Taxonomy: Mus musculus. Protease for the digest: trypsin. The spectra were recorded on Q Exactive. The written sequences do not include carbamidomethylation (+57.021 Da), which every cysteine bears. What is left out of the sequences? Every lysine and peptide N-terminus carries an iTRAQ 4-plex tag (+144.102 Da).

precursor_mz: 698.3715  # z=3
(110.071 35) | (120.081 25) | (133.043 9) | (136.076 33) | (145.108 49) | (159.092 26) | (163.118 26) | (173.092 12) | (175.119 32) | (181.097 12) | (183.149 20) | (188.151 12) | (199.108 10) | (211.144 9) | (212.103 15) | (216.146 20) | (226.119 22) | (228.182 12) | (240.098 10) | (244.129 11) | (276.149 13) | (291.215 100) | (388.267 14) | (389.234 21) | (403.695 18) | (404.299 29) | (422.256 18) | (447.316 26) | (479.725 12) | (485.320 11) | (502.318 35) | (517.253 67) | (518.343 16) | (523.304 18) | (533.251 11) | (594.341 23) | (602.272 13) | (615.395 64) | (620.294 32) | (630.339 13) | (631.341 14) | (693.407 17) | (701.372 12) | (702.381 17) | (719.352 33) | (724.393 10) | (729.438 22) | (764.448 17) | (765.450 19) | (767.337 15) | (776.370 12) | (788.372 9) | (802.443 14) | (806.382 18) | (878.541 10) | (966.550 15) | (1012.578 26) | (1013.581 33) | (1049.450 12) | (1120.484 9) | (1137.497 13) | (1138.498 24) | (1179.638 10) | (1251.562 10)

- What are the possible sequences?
  N(deam)LCSVSCTALLNPNLK [98%]

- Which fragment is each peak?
  133.04: imm C(cam) | 145.11: tag ion | 291.22: y1 | 404.30: y2 | 518.34: y3 | 533.25: b3 | 602.27: b4-H2O | 615.40: y4 | 719.35: b5 | 729.44: y5 | 788.37: b6-H2O | 806.38: b6 | 1049.45: b8-H2O | 1120.48: b9-H2O | 1138.50: b9

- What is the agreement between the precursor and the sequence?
  The expected m/z is 698.3706, making the error +1.3 ppm.

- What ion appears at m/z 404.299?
  It is y2 at m/z 404.299: the last 2 residues (LK), charge 1+.

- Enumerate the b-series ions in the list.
  b3, b5, b6 and b9.